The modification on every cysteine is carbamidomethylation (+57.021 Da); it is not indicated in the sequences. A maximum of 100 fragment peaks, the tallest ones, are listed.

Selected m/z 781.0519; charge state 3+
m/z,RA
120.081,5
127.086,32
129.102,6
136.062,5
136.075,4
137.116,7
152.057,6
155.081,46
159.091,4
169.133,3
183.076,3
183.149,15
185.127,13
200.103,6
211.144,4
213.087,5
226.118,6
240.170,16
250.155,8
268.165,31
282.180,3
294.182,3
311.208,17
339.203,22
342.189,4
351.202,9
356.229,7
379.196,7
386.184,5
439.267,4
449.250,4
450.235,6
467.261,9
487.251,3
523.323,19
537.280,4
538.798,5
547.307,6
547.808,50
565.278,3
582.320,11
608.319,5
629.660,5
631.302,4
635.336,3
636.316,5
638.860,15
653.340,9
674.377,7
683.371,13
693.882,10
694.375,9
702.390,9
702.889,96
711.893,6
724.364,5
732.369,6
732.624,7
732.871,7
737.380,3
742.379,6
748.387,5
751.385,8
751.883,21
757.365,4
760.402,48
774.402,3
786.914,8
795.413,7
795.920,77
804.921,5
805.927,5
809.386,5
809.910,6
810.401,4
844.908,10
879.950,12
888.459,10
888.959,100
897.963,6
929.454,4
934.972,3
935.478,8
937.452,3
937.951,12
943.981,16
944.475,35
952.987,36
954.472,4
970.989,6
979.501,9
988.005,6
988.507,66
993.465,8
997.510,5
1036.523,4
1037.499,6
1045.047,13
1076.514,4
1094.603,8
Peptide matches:
  GPIAQWADGAIS(+79.97)PNGHR(+10.01)PQLR(+10.01) (prob. 99%)
Calculated monoisotopic mass: 2340.1392 Da
Precursor error: -2.3 ppm
Explained intensity: 71%
Backbone bonds with an ion: 11 of 20
Observed mass: 2340.134 Da
Order not shown by the fragments: G1-P2, G9-I11, P13-R17, P18-L20
Annotation:
a(2) 127.09
b(2) 155.08
immonium W 159.09
internal-PI-28 183.15
y(1) 185.13
internal-AQ 200.10
internal-PI 211.14
internal-PQ 226.12
a(3) 240.17
b(3)-18 250.16
b(3) 268.17
internal-PIA 282.18
a(4) 311.21
b(4) 339.20
internal-AQW 386.18
a(5) 439.27
b(5)-18 449.25
b(5)-17 450.24
b(5) 467.26
y(4) 523.32
y(9)(2+) 547.81
y(10)-98(2+) 582.32
y(10)(2+) 631.30
b(6)-18 635.34
b(6)-17 636.32
y(11)-98(2+) 638.86
b(6) 653.34
y(12)-98(2+) 674.38
y(13)-98(2+) 702.89
p-98(3+) 748.39
y(13)(2+) 751.88
y(14)-98(2+) 760.40
y(15)-98(2+) 795.92
y(14)(2+) 809.39
y(15)(2+) 844.91
y(16)-98(2+) 888.96
y(16)(2+) 937.95
y(17)-98(2+) 952.99
y(18)-98(2+) 988.51
y(17)-17(2+) 993.47
y(18)(2+) 1037.50
y(19)-98(2+) 1045.05
y(9) 1094.60

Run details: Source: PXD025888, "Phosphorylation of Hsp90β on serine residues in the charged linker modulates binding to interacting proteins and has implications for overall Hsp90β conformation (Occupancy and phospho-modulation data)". The specimen is from Homo sapiens. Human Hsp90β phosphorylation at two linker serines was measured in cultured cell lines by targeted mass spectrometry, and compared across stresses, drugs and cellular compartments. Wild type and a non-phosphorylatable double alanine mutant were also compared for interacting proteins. Instrument = Orbitrap Fusion.